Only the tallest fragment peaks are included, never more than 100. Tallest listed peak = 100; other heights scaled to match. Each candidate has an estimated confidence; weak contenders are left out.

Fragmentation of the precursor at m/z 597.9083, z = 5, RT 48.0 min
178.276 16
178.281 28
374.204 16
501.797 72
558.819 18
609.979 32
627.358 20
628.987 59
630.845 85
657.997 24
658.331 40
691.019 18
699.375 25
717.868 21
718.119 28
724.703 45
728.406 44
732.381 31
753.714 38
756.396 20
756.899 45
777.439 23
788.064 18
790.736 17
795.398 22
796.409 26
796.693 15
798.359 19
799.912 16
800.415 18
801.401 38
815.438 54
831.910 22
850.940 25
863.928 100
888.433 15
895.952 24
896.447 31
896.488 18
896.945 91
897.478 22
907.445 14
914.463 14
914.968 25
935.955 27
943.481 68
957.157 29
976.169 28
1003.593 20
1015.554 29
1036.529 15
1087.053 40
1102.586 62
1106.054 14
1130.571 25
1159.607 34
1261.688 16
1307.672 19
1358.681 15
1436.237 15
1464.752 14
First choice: TAPSRPTSTVSGQTSNHSGNKPDPPPVLR
Probability: 99%
Modifications: none | Formula: C125H205N41O44 | Intensity explained: 59% | Bond coverage: 17 of 28 | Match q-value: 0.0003 | Source protein: Ensconsin (Map7, O88735) | Residues: 34-62 | Taxon: Mus musculus | Observed mass: 2984.505 Da
Annotated peaks:
| m/z | ion |
|---|---|
| 863.928 | c17 2+ |
| 630.845 | z12 2+ |
| 501.797 | z9 2+ |
| 943.481 | c28 3+ |
| 1102.586 | c11 |
| 628.987 | z18 3+ |
| 815.438 | c8 |
| 724.703 | z21 3+ |
| 728.406 | c7 |
| 658.331 | z19 3+ isotope |
| 753.714 | z22 3+ |
| 1159.607 | c12 |
| 609.979 | z17 3+ |
| 1015.554 | c10 |
| 935.955 | c19 2+ |
| 699.375 | z13 2+ |
| 914.968 | z17 2+ isotope |
| 657.997 | z19 3+ |
| 777.439 | z7 |
| 795.398 | c16 2+ |
| 756.396 | z14 2+ |
| 1003.593 | z9+H |
| 627.358 | c6 |
| 558.819 | z10 2+ |
| 800.415 | z15 2+ isotope |
| 691.019 | z20 3+ |
| 374.204 | c4 |
| 799.912 | z15 2+ |
| 1261.688 | z12+H |
| 907.445 | c18 2+ |
| 914.463 | z17 2+ |

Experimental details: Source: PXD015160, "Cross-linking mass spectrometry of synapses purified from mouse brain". The sample comes from Mus musculus. The sample: material: hippocampal synaptosomes; treatment: DSSO cross-linking. The proteins underwent trypsin digestion. Instrument and fragmentation method: LTQ Orbitrap, ETD.